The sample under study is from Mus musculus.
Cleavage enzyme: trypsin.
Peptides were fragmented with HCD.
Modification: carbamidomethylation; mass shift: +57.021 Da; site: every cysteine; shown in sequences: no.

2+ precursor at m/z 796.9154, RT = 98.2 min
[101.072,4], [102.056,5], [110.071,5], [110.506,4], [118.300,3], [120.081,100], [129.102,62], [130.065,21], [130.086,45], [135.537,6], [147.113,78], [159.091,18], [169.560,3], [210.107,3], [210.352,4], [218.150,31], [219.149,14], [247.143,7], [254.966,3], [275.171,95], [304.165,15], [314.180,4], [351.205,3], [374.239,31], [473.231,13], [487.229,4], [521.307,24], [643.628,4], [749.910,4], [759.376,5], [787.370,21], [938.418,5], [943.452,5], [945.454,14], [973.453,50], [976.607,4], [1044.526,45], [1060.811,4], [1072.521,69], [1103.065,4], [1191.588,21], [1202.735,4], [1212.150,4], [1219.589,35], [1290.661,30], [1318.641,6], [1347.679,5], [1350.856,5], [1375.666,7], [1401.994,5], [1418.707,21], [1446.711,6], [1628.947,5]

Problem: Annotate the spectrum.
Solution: y1 147.113, y2 218.150, y3 275.171, y4 374.239, y5 521.307, b7 787.370, b8 973.453, b8(2+) 487.229, b9 1072.521, b10 1219.589, b12 1375.666, b13 1446.711, y1-18 129.102, y1-17 130.086, a7 759.376, a8 945.454, a9 1044.526, a10 1191.588, a12 1347.679, int(VF-28) 219.149, int(VF) 247.143, int(FVG) 304.165, immonium Q 101.072, immonium F 120.081, immonium W 159.091

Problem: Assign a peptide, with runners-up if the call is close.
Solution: [-17.0265]-QLGFRDSWVFVGAK 99%

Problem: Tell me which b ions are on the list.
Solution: b7, b8, b9, b10, b12 and b13.

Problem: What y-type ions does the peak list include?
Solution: y1, y2, y3, y4 and y5.

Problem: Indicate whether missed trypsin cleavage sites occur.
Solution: 1: after R5.